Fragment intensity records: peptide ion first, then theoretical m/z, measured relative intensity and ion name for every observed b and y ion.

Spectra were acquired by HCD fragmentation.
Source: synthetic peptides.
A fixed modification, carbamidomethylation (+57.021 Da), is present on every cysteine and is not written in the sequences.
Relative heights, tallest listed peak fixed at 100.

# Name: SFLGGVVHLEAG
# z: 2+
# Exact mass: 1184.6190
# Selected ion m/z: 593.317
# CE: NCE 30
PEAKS
1039.557/6.0 b10
951.526/46.0 y10
910.515/3.0 b9
838.442/70.0 y9
797.430/2.0 b8
781.420/15.0 y8
724.399/4.0 y7
625.330/10.0 y6
526.262/27.0 y5
476.267/8.0 y10++
462.235/1.0 b5
405.213/3.0 b4
399.219/1.0 b8++
389.203/1.0 y4
348.192/10.0 b3
235.108/100.0 b2
147.076/12.0 y2

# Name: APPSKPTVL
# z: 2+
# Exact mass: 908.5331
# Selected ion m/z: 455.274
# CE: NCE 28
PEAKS
838.503/2.0 y8
778.446/3.0 b8
741.451/100.0 y7
644.398/4.0 y6
557.366/3.0 y5
429.271/17.0 y4
419.755/55.0 y8++
371.229/10.0 y7++
231.170/1.0 y2
169.097/32.0 b2
132.102/4.0 y1

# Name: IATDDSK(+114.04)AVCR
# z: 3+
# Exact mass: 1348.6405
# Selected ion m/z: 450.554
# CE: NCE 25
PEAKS
1064.479/6.0 y8
949.452/12.0 y7
834.425/11.0 y6
747.393/10.0 y5
618.786/89.0 y10++
583.267/100.0 y9++
532.743/23.0 y8++
516.230/5.0 b5
505.255/72.0 y4
475.230/13.0 y7++
434.218/38.0 y3
417.716/13.0 y6++
401.203/3.0 b4
374.200/8.0 y5++
335.150/33.0 y2
286.176/3.0 b3
253.131/1.0 y4++
217.613/2.0 y3++
185.128/34.0 b2
175.119/10.0 y1

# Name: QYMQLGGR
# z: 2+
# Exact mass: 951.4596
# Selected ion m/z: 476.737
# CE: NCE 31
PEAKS
824.408/15.0 y7
661.345/100.0 y6
530.305/54.0 y5
423.170/11.0 b3
402.246/68.0 y4
331.176/2.0 y6++
292.129/7.0 b2
289.162/63.0 y3
232.140/6.0 y2
175.119/13.0 y1

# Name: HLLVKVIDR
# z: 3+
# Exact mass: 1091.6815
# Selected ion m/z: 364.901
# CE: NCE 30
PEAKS
729.462/7.0 y6
630.393/18.0 y5
591.398/4.0 b5
502.298/83.0 y4
478.319/2.0 y8++
463.303/29.0 b4
421.777/4.0 y7++
403.230/100.0 y3
365.235/15.0 y6++
364.234/54.0 b3
345.737/10.0 b6++
315.700/6.0 y5++
290.146/26.0 y2
251.653/2.0 y4++
251.150/74.0 b2
175.119/57.0 y1

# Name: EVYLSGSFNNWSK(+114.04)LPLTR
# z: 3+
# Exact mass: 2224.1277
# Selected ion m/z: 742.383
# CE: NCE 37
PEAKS
1720.877/2.0 y14
1489.791/2.0 y11
1342.723/9.0 y10
1228.680/12.0 y9
1114.637/21.0 y8
928.557/48.0 y7
841.525/18.0 y6
599.388/33.0 y5
505.266/1.0 b4
486.303/100.0 y4
464.782/1.0 y7++
392.182/7.0 b3
389.251/6.0 y3
276.167/7.0 y2
229.118/34.0 b2
175.119/16.0 y1